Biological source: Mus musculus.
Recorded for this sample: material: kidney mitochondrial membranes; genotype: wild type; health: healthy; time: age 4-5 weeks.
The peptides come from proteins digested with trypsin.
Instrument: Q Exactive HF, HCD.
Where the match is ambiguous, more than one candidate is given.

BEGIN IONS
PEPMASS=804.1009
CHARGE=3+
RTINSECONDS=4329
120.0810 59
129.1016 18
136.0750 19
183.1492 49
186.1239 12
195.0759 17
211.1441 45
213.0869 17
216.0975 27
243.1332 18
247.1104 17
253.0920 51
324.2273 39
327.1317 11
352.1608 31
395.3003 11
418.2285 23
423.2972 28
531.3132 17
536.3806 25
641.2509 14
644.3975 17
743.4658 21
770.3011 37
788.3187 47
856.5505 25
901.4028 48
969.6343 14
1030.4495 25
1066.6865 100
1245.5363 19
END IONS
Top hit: DHVSDSFLETNVPLLVLIEAAK
Assignment confidence: 0.99
PTMs: none | Bonds covered: 14 of 21 | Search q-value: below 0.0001 | Neutral mass: 2409.281 Da | Cleavage: one end was not made by the enzyme | Residues the ladder does not order: D1-H2, S4-S6, T10-N11, E19-K22
Ion assignments: 418.2285 -> y4, 531.3132 -> y5, 644.3975 -> y6, 743.4658 -> y7, 856.5505 -> y8, 969.6343 -> y9, 1066.6865 -> y10, 253.0920 -> b2, 352.1608 -> b3, 641.2509 -> b6, 788.3187 -> b7, 901.4028 -> b8, 1030.4495 -> b9, 1245.5363 -> b11, 129.1016 -> y1-H2O, 183.1492 -> int(PL-CO), 211.1441 -> int(PL), 216.0975 -> int(TN), 243.1332 -> int(LE), 324.2273 -> int(PLL), 423.2972 -> int(VPLL), 536.3806 -> int(PLLVL), 120.0810 -> imm(F)